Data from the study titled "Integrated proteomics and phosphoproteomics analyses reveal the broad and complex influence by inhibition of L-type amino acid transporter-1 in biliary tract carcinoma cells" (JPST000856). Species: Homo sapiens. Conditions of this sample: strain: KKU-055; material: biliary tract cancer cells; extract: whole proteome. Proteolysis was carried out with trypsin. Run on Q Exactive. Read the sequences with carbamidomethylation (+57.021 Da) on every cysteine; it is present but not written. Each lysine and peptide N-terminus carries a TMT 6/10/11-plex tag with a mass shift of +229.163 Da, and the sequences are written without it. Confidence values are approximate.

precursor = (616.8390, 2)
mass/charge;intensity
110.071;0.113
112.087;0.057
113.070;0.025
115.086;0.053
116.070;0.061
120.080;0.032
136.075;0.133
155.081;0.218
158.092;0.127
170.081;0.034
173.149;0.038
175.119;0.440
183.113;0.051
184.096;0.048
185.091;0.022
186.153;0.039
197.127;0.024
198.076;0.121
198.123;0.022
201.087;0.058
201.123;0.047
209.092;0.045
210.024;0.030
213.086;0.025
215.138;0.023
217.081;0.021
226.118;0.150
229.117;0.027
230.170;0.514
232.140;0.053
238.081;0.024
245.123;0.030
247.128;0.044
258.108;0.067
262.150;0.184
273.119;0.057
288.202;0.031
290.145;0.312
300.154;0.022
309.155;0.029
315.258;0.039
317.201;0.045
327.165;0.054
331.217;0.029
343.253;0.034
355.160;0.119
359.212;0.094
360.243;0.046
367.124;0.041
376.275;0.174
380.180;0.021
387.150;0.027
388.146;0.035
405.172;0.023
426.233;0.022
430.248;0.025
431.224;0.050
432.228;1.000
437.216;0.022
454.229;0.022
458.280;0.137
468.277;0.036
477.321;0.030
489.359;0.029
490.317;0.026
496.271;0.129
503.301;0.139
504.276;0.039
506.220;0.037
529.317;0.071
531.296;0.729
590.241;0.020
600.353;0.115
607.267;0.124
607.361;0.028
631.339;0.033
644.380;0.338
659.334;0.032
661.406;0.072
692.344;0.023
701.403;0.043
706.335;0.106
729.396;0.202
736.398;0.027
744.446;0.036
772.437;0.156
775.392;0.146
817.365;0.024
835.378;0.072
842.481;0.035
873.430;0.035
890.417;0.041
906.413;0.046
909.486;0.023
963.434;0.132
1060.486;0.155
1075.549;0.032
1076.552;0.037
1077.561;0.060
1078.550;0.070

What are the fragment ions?
175.119 = y1 +R | 262.150 = y2 +S | 504.276 = y4 +IE | 775.392 = y7 +AAE | 890.417 = y8 +N(deam) | 343.253 = b1 +I | 458.280 = b2 +N(deam) | 529.317 = b3 +A | 600.353 = b4 +A | 729.396 = b5 +E | 842.481 = b6 +I | 158.092 = y1-17 | 245.123 = y2-17 | 315.258 = a1 | 701.403 = a5 | 112.087 = imm. R-17 | 230.170 = tag ion

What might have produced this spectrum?
IN(deam)AAEIESR
Confidence in the match: 0.99

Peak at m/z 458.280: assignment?
The ion at m/z 458.280 is b2, corresponding to the first 2 residues (IN), charge 1+.